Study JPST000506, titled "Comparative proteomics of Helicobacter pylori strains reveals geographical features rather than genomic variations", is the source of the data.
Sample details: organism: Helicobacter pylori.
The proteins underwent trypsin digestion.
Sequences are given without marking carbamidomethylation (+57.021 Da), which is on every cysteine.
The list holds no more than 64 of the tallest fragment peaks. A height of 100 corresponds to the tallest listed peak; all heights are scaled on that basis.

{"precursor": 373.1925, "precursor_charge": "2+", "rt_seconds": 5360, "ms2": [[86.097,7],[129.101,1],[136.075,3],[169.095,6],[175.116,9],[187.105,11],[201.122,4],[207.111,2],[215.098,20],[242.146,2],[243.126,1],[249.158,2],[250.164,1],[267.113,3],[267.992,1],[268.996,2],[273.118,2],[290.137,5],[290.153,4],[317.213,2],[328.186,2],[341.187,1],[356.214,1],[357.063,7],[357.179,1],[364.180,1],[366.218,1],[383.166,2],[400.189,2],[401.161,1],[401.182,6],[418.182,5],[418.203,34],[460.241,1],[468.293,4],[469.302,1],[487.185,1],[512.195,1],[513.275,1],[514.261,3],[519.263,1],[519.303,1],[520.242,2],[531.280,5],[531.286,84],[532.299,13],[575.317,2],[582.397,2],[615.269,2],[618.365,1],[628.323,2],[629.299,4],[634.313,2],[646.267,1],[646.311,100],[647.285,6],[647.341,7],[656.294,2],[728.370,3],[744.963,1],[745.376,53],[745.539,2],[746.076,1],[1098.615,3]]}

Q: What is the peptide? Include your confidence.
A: VDLGEGR (confidence 99%)

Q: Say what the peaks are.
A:
- L/I immonium, 86.10
- y1, 175.12
- a2, 187.11
- b3, 328.19
- y4-H2O, 400.19
- y4-NH3, 401.18
- y4, 418.20
- y5-H2O, 513.28
- y5, 531.29
- y6, 646.31
- prec, 745.38

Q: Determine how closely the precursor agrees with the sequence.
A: Error -8.3 ppm vs. calculated m/z 373.1956.

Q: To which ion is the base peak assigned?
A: m/z 646.311 is y6: the last 6 residues (DLGEGR), charge 1+.